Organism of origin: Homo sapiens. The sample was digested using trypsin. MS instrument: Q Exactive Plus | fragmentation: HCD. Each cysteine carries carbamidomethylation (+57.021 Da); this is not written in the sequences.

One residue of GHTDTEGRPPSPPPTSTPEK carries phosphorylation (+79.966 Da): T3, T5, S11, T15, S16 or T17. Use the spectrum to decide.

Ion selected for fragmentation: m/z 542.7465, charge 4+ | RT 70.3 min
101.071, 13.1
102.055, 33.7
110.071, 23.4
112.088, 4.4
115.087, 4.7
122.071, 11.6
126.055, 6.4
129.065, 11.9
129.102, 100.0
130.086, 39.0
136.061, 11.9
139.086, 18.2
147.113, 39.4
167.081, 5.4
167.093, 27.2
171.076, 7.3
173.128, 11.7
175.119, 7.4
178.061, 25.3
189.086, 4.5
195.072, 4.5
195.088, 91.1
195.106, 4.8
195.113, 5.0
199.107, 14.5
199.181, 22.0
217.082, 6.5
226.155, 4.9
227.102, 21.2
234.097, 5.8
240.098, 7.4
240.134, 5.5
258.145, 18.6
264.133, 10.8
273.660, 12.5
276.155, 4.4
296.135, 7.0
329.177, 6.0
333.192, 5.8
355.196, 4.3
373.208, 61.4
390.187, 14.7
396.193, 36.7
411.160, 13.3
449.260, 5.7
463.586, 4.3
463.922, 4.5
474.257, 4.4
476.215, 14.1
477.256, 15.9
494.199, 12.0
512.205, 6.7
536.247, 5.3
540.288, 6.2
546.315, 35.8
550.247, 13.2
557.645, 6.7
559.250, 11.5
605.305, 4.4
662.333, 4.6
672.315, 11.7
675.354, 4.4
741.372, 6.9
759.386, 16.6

The residue carrying it is S11: GHTDTEGRPPS[Phospho]PPPTSTPEK. y(9)++ at 477.256, y(6) at 662.333 and y(7) at 759.386: consistent with S11, not with T15. When tested against y(9)++ at 477.256, y(6) at 662.333 and y(7) at 759.386, the placement at S11 holds and the placement at S16 does not. Agreement with b(9)++ at 476.215 and b(5) at 512.205 is found for S11 but not for T5.

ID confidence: 98%
Peak identities:
102.055 imm E
110.071 imm H
112.088 imm R-NH3
129.102 y(1)-H2O
130.086 y(1)-NH3
147.113 y(1)
167.093 a(2)
171.076 internal TS-H2O
189.086 internal TS
195.088 b(2)
195.113 internal PP
199.107 internal PT
217.082 internal TD
227.102 internal PE
258.145 y(2)-H2O
276.155 y(2)
296.135 b(3)
355.196 y(3)-H2O
373.208 y(3)
411.160 b(4)
474.257 y(4)
476.215 b(9)++
477.256 y(9)++
494.199 b(5)-H2O
512.205 b(5)
559.250 b(11)-H3PO4++
662.333 y(6)
741.372 y(7)-H2O
759.386 y(7)